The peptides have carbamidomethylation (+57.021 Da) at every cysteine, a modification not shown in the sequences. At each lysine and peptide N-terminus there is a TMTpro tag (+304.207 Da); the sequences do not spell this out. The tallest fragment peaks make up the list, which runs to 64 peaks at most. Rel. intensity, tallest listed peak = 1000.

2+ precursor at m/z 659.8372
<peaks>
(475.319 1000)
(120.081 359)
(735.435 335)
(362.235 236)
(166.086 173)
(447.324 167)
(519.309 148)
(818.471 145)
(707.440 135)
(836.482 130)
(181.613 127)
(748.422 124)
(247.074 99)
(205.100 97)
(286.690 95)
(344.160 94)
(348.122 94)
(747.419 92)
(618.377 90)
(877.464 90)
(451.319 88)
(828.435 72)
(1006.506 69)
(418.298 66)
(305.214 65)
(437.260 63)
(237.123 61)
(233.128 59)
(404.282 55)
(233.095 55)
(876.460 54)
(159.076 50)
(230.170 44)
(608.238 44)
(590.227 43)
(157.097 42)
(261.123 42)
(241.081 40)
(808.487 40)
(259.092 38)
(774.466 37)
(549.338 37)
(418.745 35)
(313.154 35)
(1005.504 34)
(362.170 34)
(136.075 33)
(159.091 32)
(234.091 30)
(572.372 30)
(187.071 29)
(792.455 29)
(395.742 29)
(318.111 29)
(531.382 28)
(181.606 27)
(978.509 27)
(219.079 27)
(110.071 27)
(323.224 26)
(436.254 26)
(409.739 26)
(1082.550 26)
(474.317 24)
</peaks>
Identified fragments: 475.319 is b2 | 120.081 is imm. F | 735.435 is b4 | 362.235 is b1 | 166.086 is y1 | 447.324 is a2 | 818.471 is b5-H2O | 707.440 is a4 | 836.482 is b5 | 247.074 is int(MD) | 205.100 is int(TM-CO) | 344.160 is int(PYT-H2O) | 348.122 is int(TMD) | 305.214 is cleaved tag | 237.123 is y2 | 233.128 is int(PY-CO) | 233.095 is int(TM) | 159.076 is int(DA-CO) | 608.238 is int(PYTMD) | 261.123 is int(PY) | 808.487 is a5 | 362.170 is int(PYT) | 136.075 is imm. Y | 572.372 is b3 | 187.071 is int(DA) | 318.111 is int(MDA) | 219.079 is int(MD-CO) | 1082.550 is b7
Peptide: GLPYTMDAF
Certainty: almost certain, 99%
Mods: only the fixed ones
Precursor mass error: -0.1 ppm
Explained intensity: 65%
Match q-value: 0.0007
Source protein: RNA-binding protein Musashi homolog 2 (MSI2, Q96DH6)
Observed mass: 1317.660 Da

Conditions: This sample is of Homo sapiens origin. Conditions of this sample: material: Merkel cell carcinoma cells. Proteins were subjected to digestion with trypsin. For these measurements the instrument was Orbitrap Eclipse and fragmentation was done by HCD.